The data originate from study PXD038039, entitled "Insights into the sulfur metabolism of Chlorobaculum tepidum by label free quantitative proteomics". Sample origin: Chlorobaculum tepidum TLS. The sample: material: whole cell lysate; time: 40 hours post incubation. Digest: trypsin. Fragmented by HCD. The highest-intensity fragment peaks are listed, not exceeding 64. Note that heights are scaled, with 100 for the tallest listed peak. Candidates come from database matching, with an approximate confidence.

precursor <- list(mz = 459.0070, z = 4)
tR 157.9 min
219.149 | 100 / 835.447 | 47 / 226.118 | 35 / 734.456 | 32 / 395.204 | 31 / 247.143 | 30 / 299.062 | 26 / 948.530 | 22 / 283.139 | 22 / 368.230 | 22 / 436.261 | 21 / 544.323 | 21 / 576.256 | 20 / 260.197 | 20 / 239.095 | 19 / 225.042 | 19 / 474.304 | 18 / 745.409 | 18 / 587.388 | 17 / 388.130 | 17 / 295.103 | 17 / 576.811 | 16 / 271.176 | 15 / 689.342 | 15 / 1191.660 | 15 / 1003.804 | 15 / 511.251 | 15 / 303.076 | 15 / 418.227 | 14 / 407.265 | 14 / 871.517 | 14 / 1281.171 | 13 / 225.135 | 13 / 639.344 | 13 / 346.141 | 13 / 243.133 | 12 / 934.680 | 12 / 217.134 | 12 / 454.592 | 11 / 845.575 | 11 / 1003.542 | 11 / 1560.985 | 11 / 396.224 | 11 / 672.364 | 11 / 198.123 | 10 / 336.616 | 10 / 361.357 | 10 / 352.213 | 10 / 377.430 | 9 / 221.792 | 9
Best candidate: VFPGAGIDKLGSFHFIK [0.99]
Mods: none; Formula: C89H133N21O21; Monoisotopic mass: 1831.9985 Da; Share of listed intensity explained: 42%; Cleavages seen: 9 of 16; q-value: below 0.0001; Neutral mass: 1831.999 Da
Matched peaks:
219.149 | 100 = a2+ / 835.447 | 47 = y7+ / 226.118 | 35 = internal-PGA / 734.456 | 32 = ? / 395.204 | 31 = ? / 247.143 | 30 = b2+ / 299.062 | 26 = ? / 948.530 | 22 = y8+ / 283.139 | 22 = internal-PGAG / 368.230 | 22 = ? / 436.261 | 21 = ? / 544.323 | 21 = y4+ / 576.256 | 20 = ? / 260.197 | 20 = y2+ / 239.095 | 19 = ? / 225.042 | 19 = ? / 474.304 | 18 = ? / 745.409 | 18 = y14++ / 587.388 | 17 = ? / 388.130 | 17 = ? / 295.103 | 17 = ? / 576.811 | 16 = ? / 271.176 | 15 = ? / 689.342 | 15 = ? / 1191.660 | 15 = y10+ / 1003.804 | 15 = ? / 511.251 | 15 = internal-PGAGID / 303.076 | 15 = ? / 418.227 | 14 = y7++ / 407.265 | 14 = y3+ / 871.517 | 14 = ? / 1281.171 | 13 = ? / 225.135 | 13 = ? / 639.344 | 13 = ? / 346.141 | 13 = ? / 243.133 | 12 = ? / 934.680 | 12 = ? / 217.134 | 12 = ? / 454.592 | 11 = y12+++ / 845.575 | 11 = ? / 1003.542 | 11 = ? / 1560.985 | 11 = ? / 396.224 | 11 = internal-PGAGI / 672.364 | 11 = ? / 198.123 | 10 = ? / 336.616 | 10 = ? / 361.357 | 10 = ? / 352.213 | 10 = ? / 377.430 | 9 = ? / 221.792 | 9 = ?
Likely also present: KGDM(+15.99)DSALEHFISVLR, 4+, precursor 459.23. Ions: y4+ 474.304, y5+ 587.388, y6+ 734.456, y7+ 871.517